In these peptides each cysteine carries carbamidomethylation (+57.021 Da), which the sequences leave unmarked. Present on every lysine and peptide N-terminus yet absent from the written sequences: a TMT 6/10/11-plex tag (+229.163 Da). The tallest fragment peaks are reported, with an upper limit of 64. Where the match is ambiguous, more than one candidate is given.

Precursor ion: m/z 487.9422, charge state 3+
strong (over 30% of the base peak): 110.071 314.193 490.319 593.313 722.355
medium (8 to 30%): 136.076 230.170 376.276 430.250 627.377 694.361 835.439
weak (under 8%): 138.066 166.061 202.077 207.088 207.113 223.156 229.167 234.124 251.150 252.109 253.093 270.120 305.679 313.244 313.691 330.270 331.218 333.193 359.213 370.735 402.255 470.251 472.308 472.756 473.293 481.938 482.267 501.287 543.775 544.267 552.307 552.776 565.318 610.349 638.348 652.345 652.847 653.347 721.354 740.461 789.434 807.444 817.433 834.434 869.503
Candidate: EAYEIHNK, probability 0.99
Molecular formula: C60[13C]8H106N14[15N]2O19
Calculated mass: 1460.8029 Da
Mass error: +1.3 ppm
Share of listed intensity explained: 92%
Cleavages seen: 7 of 7
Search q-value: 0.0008
Neutral mass: 1460.805 Da
Stretches of unproven order: none
Peaks accounted for:
immonium H	110.071
immonium Y	136.076
internal-IH-CO	223.156
intact tag	230.170
internal-IH	251.150
internal-HN	252.109
y3-NH3²⁺	305.679
y3²⁺	314.193
a1	331.218
b1	359.213
y4²⁺	370.735
y1	376.276
a2	402.255
b2	430.250
y2-H2O	472.308
y2-NH3	473.293
prec-H2O³⁺	481.938
prec-NH3³⁺	482.267
y2	490.319
b7²⁺	543.775
y7²⁺	552.307
a3	565.318
b3	593.313
y3-NH3	610.349
y3	627.377
a4	694.361
b4	722.355
y4	740.461
a5	807.444
b5-H2O	817.433
b5	835.439
y5	869.503

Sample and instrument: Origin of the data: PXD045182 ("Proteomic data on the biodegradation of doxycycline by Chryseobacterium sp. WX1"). The analysed material came from Chryseobacterium sp. P567. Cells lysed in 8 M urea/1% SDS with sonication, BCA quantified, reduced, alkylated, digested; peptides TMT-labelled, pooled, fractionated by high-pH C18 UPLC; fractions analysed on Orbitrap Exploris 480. The sample: strain: WX1; material: cells; time: 24 h; medium: doxycycline degradation medium. Digestion protease: trypsin. MS2 spectra: HCD, acquired on Orbitrap Exploris 480.